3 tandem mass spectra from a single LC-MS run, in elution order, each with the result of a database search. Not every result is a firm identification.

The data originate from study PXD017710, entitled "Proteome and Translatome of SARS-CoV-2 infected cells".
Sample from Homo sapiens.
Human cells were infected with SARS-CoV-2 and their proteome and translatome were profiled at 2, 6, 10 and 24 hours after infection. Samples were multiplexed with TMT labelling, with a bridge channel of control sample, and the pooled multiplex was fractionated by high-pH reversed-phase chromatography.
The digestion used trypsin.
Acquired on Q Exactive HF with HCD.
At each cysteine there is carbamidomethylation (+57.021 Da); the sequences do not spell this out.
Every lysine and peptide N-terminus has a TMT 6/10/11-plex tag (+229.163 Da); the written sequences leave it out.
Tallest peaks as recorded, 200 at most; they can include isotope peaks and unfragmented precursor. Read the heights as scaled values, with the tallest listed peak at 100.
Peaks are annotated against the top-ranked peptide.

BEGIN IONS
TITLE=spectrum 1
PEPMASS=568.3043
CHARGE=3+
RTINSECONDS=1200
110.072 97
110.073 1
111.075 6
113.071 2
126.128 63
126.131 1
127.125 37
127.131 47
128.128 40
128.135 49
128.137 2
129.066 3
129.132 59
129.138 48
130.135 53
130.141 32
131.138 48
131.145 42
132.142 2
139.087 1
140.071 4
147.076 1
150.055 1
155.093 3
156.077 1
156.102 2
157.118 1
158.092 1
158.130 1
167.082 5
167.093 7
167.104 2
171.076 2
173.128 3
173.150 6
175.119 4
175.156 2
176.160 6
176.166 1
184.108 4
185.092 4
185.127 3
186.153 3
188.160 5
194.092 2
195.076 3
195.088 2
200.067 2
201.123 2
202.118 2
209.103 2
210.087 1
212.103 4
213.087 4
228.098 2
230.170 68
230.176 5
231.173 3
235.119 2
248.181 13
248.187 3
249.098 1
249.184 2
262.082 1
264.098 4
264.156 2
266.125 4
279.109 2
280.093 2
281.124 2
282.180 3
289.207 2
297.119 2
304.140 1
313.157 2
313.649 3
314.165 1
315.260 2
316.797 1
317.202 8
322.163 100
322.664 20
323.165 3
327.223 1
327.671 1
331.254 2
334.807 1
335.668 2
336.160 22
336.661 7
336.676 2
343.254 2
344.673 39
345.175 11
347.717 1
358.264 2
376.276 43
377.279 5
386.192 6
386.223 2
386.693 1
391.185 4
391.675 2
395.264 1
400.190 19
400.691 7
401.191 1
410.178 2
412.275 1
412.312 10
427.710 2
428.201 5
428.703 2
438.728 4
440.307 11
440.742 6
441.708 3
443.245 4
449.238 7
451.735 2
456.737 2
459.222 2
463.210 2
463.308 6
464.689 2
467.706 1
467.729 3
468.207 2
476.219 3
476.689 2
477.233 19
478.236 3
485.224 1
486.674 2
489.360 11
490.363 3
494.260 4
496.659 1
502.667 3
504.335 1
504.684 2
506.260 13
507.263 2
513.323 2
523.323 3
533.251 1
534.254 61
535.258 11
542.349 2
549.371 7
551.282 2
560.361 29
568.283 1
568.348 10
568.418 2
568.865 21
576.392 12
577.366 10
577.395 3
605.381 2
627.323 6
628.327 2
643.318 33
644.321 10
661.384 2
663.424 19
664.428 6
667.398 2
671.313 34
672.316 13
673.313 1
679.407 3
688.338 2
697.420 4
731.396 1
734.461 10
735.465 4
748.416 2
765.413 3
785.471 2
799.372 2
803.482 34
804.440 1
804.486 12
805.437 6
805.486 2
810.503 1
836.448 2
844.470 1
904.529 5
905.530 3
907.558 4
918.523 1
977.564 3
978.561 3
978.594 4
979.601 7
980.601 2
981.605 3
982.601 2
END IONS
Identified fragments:
376.28 → y1 +K
489.36 → y2 +L
576.39 → y3 +S
663.42 → y4 +S
734.46 → y5 +A
803.48 → y6 +S(-18.01)
904.53 → y7 +T
317.20 → b1 +S
477.23 → b2 +C
534.25 → b3 +G
671.31 → b4 +H
336.16 → b4++
799.37 → b5 +Q
400.19 → b5++
485.22 → b7++ +TS(-18.01)
358.26 → y1-H2O
785.47 → y6-H2O
459.22 → b2-H2O
391.19 → b5-H2O++
391.68 → b5-NH3++
441.71 → b6-H2O++
476.22 → b7-H2O++
289.21 → a1
449.24 → a2
506.26 → a3
643.32 → a4
167.09 → int. GH-CO
171.08 → int. TS(-18.01)
173.13 → int. SL-CO
195.09 → int. GH
201.12 → int. SL
210.09 → int. S(-18.01)AS-H2O
228.10 → int. S(-18.01)AS
266.13 → int. HQ
110.07 → immonium H
230.17 → tag ion
126.13 → reporter
126.13 → reporter
127.13 → reporter
127.13 → reporter
128.13 → reporter
128.14 → reporter
128.14 → reporter
129.13 → reporter
129.14 → reporter
130.14 → reporter
130.14 → reporter
131.14 → reporter
131.15 → reporter
111.08 → immonium H isotope
132.14 → reporter isotope
231.17 → tag ion isotope
336.66 → b4++ isotope
377.28 → y1 isotope
400.69 → b5++ isotope
401.19 → b5++ 2nd isotope
478.24 → b2 isotope
490.36 → y2 isotope
507.26 → a3 isotope
535.26 → b3 isotope
577.40 → y3 isotope
644.32 → a4 isotope
664.43 → y4 isotope
672.32 → b4 isotope
673.31 → b4 2nd isotope
735.47 → y5 isotope
804.49 → y6 isotope
805.49 → y6 2nd isotope
905.53 → y7 isotope
Best match: SCGHQTS(-18.01)ASSLK, 0.80; alternatively SCGHQT(-18.01)SASSLK, 0.10
Protein's organism: Homo sapiens

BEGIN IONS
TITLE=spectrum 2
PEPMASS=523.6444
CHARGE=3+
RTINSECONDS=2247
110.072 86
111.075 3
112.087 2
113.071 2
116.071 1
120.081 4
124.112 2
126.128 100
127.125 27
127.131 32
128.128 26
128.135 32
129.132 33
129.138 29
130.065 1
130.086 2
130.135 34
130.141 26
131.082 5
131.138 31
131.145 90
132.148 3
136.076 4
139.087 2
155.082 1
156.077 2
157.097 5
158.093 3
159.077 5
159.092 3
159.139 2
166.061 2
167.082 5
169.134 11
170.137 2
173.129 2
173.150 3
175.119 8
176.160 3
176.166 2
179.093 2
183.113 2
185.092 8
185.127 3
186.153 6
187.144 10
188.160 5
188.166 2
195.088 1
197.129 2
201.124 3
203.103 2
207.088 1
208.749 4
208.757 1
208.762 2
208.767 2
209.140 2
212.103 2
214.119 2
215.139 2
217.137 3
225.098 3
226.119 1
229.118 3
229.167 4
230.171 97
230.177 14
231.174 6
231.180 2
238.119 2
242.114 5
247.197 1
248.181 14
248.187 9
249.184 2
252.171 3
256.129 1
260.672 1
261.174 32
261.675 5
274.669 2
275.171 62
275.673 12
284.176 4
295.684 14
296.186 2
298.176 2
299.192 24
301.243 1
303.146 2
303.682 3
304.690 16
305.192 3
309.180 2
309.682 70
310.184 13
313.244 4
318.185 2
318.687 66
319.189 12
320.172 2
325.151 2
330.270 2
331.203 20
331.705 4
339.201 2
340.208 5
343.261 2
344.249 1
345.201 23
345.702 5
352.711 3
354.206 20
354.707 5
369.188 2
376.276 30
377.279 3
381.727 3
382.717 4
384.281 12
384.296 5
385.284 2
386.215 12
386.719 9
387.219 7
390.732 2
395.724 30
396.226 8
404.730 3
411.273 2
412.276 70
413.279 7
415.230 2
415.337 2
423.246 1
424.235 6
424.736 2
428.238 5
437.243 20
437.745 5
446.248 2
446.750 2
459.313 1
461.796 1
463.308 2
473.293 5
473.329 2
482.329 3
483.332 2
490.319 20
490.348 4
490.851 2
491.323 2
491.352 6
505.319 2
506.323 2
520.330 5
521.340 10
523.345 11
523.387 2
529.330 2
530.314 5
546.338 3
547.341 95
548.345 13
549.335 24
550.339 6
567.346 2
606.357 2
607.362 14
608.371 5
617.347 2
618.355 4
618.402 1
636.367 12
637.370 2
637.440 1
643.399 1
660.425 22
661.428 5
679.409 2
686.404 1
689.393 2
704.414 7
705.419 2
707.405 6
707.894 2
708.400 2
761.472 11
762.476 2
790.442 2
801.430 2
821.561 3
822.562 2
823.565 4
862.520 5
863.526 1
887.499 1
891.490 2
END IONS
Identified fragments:
376.28 → y1 +K
490.32 → y2 +N
547.34 → y3 +G
660.43 → y4 +I
761.47 → y5 +T
862.52 → y6 +T
299.19 → b1 +S(-18.01)
412.28 → b2 +L
549.34 → b3 +H
275.17 → b3++
636.37 → b4 +S
318.69 → b4++
707.41 → b5 +A
354.21 → b5++
404.73 → b6++ +T
473.29 → y2-NH3
529.33 → y3-H2O
530.31 → y3-NH3
643.40 → y4-NH3
423.25 → y6-NH3++
618.36 → b4-H2O
309.68 → b4-H2O++
689.39 → b5-H2O
345.20 → b5-H2O++
790.44 → b6-H2O
395.72 → b6-H2O++
891.49 → b7-H2O
446.25 → b7-H2O++
384.28 → a2
521.34 → a3
608.37 → a4
679.41 → a5
131.08 → int. SA-CO
159.08 → int. SA
185.09 → int. TT-H2O
187.14 → int. TI-CO
197.13 → int. TI-H2O
203.10 → int. TT
207.09 → int. HS-H2O
215.14 → int. TI
225.10 → int. HS
110.07 → immonium H
230.17 → tag ion
126.13 → reporter
127.13 → reporter
127.13 → reporter
128.13 → reporter
128.14 → reporter
129.13 → reporter
129.14 → reporter
130.14 → reporter
130.14 → reporter
131.14 → reporter
131.15 → reporter
111.08 → immonium H isotope
132.15 → reporter isotope
231.17 → tag ion isotope
275.67 → b3++ isotope
310.18 → b4-H2O++ isotope
319.19 → b4++ isotope
345.70 → b5-H2O++ isotope
354.71 → b5++ isotope
377.28 → y1 isotope
385.28 → a2 isotope
396.23 → b6-H2O++ isotope
413.28 → b2 isotope
446.75 → b7-H2O++ isotope
491.32 → y2 isotope
548.35 → y3 isotope
550.34 → b3 isotope
637.37 → b4 isotope
661.43 → y4 isotope
762.48 → y5 isotope
863.53 → y6 isotope
Best match: S(-18.01)LHSATTIGNK, 0.90
Calculated monoisotopic mass: 1567.9088 Da
Error: +1.6 ppm
Intensity explained: 74%
Bond coverage: 10 of 10
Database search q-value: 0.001
Protein's organism: Homo sapiens
Residues whose order the peaks leave open: none

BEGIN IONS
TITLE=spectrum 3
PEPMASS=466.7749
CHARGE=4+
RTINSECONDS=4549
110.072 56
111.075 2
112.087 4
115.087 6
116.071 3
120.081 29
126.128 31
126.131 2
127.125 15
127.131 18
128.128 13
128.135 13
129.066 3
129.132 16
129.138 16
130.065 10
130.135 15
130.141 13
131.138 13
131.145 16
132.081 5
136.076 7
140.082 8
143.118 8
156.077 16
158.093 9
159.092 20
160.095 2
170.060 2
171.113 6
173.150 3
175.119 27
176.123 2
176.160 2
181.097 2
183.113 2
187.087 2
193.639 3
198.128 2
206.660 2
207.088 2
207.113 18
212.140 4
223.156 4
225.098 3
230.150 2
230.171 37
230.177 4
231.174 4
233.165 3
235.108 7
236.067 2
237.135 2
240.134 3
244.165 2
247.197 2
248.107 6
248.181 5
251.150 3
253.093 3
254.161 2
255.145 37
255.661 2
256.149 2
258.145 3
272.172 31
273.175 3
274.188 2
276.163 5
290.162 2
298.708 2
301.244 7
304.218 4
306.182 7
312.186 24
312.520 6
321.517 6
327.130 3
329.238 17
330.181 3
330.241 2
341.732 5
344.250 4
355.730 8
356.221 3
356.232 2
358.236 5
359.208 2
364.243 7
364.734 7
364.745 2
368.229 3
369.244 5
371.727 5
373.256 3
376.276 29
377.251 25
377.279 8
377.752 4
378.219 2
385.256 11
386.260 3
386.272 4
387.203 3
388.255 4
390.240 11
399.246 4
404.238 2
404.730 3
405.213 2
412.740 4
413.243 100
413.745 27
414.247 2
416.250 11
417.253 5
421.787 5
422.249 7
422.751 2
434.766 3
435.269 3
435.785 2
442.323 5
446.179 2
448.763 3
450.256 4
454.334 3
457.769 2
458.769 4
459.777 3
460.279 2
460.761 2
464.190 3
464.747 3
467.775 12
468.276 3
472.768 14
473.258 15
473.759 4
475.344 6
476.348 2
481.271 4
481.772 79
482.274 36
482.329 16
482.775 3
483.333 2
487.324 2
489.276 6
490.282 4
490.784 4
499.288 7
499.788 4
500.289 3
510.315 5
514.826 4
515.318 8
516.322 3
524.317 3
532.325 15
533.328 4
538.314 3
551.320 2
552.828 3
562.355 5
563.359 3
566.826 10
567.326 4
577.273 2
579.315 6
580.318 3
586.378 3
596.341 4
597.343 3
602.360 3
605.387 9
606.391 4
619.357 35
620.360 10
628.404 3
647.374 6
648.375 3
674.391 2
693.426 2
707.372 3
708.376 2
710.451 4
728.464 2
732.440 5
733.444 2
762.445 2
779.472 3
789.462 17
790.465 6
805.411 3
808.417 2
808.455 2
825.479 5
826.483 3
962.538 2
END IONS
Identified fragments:
175.12 → y1 +R
272.17 → y2 +P
385.26 → y3 +I
532.33 → y4 +F
619.36 → y5 +S
732.44 → y6 +I
789.46 → y7 +G
386.27 → b1 +R
193.64 → b1++
298.71 → b3++ +LP
710.45 → b4 +N
355.73 → b4++
825.48 → b5 +N(+0.98)
413.24 → b5++
962.54 → b6 +H
481.77 → b6++
321.52 → b6+++
538.31 → b7++ +I
359.21 → b7+++
566.83 → b8++ +G
378.22 → b8+++
158.09 → y1-NH3
254.16 → y2-H2O
255.15 → y2-NH3
368.23 → y3-NH3
482.33 → b2-NH3
693.43 → b4-NH3
808.46 → b5-NH3
404.24 → b5-H2O++
404.73 → b5-NH3++
472.77 → b6-H2O++
473.26 → b6-NH3++
143.12 → int. IG-CO
171.11 → int. IG
207.11 → int. SF-CO
223.16 → int. HI-CO
225.10 → int. N(+0.98)H-CO
235.11 → int. SF
240.13 → int. GIS-H2O
251.15 → int. HI
253.09 → int. N(+0.98)H
258.15 → int. GIS
327.13 → int. PNN(+0.98)
405.21 → int. GISF
464.19 → int. PNN(+0.98)H
577.27 → int. PNN(+0.98)HI
110.07 → immonium H
112.09 → immonium R-NH3
120.08 → immonium F
230.17 → tag ion
126.13 → reporter
126.13 → reporter
127.13 → reporter
127.13 → reporter
128.13 → reporter
128.14 → reporter
129.13 → reporter
129.14 → reporter
130.14 → reporter
130.14 → reporter
131.14 → reporter
131.15 → reporter
111.08 → immonium H isotope
176.12 → y1 isotope
231.17 → tag ion isotope
256.15 → y2-NH3 isotope
273.18 → y2 isotope
356.23 → b4++ isotope
386.26 → y3 isotope
413.75 → b5++ isotope
414.25 → b5++ 2nd isotope
473.76 → b6-NH3++ isotope
482.27 → b6++ isotope
482.78 → b6++ 2nd isotope
483.33 → b2-NH3 isotope
533.33 → y4 isotope
567.33 → b8++ isotope
620.36 → y5 isotope
733.44 → y6 isotope
790.47 → y7 isotope
826.48 → b5 isotope
Best match: RLPNN(+0.98)HIGISFIPR, 0.90; alternatively RLPN(+0.98)NHIGISFIPR, 0.10
Calculated monoisotopic mass: 1863.0682 Da
Error: +1.2 ppm
Intensity explained: 63%
Bond coverage: 12 of 13
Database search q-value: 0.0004
Protein's organism: Homo sapiens
Residues whose order the peaks leave open: L2-P3